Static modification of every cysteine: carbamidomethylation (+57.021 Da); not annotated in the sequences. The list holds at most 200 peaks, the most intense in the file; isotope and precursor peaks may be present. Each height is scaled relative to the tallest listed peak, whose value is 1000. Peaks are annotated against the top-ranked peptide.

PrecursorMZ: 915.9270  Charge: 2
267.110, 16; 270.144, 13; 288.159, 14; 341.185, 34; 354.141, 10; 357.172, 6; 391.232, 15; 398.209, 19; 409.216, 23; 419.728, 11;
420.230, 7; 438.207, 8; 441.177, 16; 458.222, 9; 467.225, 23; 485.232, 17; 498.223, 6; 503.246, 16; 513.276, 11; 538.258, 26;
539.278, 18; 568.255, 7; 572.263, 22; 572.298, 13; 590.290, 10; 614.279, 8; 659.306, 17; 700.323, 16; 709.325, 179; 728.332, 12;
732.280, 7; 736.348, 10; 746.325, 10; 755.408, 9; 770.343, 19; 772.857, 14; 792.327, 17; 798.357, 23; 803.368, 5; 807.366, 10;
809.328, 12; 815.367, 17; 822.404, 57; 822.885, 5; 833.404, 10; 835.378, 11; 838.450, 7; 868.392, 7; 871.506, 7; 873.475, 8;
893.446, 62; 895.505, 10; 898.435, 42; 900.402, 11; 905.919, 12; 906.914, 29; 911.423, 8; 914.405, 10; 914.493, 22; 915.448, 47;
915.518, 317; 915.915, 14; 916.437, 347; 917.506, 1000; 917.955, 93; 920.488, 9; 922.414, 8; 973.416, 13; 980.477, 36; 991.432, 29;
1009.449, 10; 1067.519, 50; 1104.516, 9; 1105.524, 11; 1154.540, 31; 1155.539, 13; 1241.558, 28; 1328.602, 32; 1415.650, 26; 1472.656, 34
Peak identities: {"409.216": "y3", "538.258": "y4", "709.325": "y6", "822.404": "y7", "893.446": "y8", "980.477": "y9", "1067.519": "y10", "1154.540": "y11", "1241.558": "y12", "1328.602": "y13", "1415.650": "y14", "1472.656": "y15", "288.159": "b3", "503.246": "b6", "590.290": "b7", "1009.449": "b12", "728.332": "y15-NH3++", "807.366": "y17-NH3++", "270.144": "b3-H2O", "341.185": "b4-H2O", "398.209": "b5-H2O", "485.232": "b6-H2O", "572.263": "b7-H2O", "659.306": "b8-H2O", "746.325": "b9-H2O", "991.432": "b12-H2O", "1104.516": "b13-H2O", "906.914": "p-H2O++", "1105.524": "b13-H2O 13C", "1155.539": "y11 13C"}
Rank 1: SLSAGSSSSSSAIGNESFR, probability 99%
PTMs: none
Chemical formula: C73H119N23O32
Precursor mass error: +0.2 ppm
Intensity explained: 27%
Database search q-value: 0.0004
Measured neutral mass: 1829.839 Da
Cleavage: one end was not made by the enzyme
Residues the ladder does not order: S1-S3, G14-N15, S17-R19

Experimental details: Sample species: Arabidopsis thaliana. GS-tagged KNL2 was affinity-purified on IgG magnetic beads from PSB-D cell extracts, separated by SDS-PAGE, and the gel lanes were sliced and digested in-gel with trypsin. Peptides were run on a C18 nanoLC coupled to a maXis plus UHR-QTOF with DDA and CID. Sample details: extract: IgG bead affinity purification, in-gel tryptic digest. Proteolysis was carried out with trypsin. Instrument used: maXis.